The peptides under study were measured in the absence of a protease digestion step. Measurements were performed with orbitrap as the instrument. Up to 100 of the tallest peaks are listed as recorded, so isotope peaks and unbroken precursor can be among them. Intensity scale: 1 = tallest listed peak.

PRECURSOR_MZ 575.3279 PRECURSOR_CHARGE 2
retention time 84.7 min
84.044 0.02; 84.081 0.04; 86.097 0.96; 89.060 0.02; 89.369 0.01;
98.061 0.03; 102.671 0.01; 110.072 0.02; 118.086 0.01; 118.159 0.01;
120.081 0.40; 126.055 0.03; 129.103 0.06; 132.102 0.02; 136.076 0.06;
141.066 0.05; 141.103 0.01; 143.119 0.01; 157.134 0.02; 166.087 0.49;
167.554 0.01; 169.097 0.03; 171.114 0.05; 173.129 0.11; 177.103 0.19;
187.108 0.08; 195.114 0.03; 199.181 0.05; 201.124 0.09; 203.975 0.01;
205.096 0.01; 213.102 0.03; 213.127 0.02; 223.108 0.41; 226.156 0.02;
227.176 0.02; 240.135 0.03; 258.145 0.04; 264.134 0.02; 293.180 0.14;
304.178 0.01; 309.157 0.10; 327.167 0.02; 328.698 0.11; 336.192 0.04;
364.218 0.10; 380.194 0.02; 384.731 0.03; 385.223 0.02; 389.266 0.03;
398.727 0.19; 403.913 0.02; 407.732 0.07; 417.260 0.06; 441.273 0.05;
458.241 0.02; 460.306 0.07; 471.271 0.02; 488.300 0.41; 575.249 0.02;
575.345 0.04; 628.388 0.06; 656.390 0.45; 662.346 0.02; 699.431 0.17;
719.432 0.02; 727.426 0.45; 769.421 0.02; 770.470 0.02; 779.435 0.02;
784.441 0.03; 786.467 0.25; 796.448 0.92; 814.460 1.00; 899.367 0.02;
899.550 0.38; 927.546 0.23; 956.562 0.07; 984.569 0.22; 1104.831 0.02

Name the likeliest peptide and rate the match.
RFIAPAASLGF
Certainty: near certain, 99%

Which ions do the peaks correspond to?
  814.460 b8
  86.097 Imm-L/I
  796.448 b8-H2O
  166.087 y1
  727.426 b7
  656.390 b6
  223.108 y2
  488.300 b4
  120.081 Imm-F
  899.550 a9
  786.467 a8
  927.546 b9
  984.569 b10
  398.727 b8-H2O²⁺
  699.431 a7
  293.180 b5²⁺
  173.129 internal SL-CO
  328.698 b6²⁺
  364.218 b7²⁺
  201.124 internal SL
  407.732 b8²⁺
  460.306 a4
  417.260 b3
  171.114 internal LG
  258.145 internal SLG
  336.192 y3
  169.097 internal AP
  389.266 a3
  240.135 internal APA
  662.346 y7
  471.271 b4-NH3
  327.167 internal PAAS
  143.119 internal LG-CO
  304.178 b2
  205.096 y2-H2O
  141.103 internal AP-CO

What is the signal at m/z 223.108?
The ion y2 gives the peak at m/z 223.108; it corresponds to the last 2 residues (GF), charge 1+.